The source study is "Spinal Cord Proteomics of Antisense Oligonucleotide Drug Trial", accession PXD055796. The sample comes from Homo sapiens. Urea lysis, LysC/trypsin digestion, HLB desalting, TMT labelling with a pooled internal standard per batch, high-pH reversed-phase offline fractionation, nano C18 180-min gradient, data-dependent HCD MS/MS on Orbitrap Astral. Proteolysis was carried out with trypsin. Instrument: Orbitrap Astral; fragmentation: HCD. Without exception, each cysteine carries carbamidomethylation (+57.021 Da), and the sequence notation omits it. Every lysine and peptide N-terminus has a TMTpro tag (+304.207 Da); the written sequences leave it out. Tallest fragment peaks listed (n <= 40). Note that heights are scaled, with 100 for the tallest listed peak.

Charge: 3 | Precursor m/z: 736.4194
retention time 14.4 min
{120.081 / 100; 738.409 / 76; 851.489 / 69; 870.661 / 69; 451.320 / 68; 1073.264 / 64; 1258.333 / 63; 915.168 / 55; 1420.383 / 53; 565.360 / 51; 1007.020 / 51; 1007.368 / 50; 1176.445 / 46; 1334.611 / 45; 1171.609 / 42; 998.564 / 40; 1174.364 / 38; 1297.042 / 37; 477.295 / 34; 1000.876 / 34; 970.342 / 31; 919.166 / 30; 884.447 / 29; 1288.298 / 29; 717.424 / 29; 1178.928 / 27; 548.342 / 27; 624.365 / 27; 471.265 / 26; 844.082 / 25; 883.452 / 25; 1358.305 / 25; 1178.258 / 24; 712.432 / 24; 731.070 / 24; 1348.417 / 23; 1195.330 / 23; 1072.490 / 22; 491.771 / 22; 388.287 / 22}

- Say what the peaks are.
  imm F at 120.08, y1 at 451.32, b2 at 477.30, y2-NH3 at 548.34, y2 at 565.36, b3 at 624.37, y3 at 712.43, b4 at 738.41, b5 at 851.49, b6 at 998.56

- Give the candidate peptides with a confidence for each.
  TAFNLFVGNLNFNK
Reliability: 99%
Other contenders: none

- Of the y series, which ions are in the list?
  y1, y2 and y3.